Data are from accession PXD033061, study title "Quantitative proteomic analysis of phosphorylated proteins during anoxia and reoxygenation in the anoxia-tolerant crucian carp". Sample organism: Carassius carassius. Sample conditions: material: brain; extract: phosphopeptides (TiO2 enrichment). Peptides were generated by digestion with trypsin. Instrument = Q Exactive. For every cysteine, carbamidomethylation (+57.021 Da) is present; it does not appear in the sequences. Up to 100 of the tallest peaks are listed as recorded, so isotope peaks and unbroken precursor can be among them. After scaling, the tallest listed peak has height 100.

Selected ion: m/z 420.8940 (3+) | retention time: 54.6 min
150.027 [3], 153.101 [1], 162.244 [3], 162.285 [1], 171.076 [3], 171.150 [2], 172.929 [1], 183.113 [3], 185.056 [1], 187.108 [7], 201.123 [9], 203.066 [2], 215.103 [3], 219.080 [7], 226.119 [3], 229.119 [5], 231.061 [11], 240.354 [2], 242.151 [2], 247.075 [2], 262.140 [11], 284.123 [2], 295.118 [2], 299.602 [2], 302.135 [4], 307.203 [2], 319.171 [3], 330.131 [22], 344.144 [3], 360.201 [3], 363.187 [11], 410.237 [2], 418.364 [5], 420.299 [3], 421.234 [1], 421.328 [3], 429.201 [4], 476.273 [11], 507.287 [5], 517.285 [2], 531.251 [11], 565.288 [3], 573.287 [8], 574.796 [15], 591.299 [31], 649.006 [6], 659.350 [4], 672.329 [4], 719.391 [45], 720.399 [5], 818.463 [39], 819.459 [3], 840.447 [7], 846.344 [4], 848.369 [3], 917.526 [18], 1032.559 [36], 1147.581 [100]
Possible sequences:
#1 IDDVVKDLTDK: near certain
PTMs: none
Chemical formula: C54H93N13O21
Monoisotopic mass: 1259.6609 Da
Intensity explained: 76%
Cleavages seen: 9 of 10
Measured neutral mass: 1259.660 Da
Stretches of unproven order: D10-K11
Ion assignments:
  262.14 y2 +DK
  363.19 y3 +T
  476.27 y4 +L
  591.30 y5 +D
  719.39 y6 +K
  360.20 y6++
  818.46 y7 +V
  917.53 y8 +V
  1032.56 y9 +D
  1147.58 y10 +D
  229.12 b2 +ID
  344.14 b3 +D
  573.29 y5-H2O
  565.29 y10-H2O++
  201.12 a2
  187.11 DV-CO internal
  203.07 DD-CO internal
  215.10 DV internal
  231.06 DD internal
  330.13 DDV internal
  429.20 DDVV internal
  720.40 y6 isotope
  819.46 y7 isotope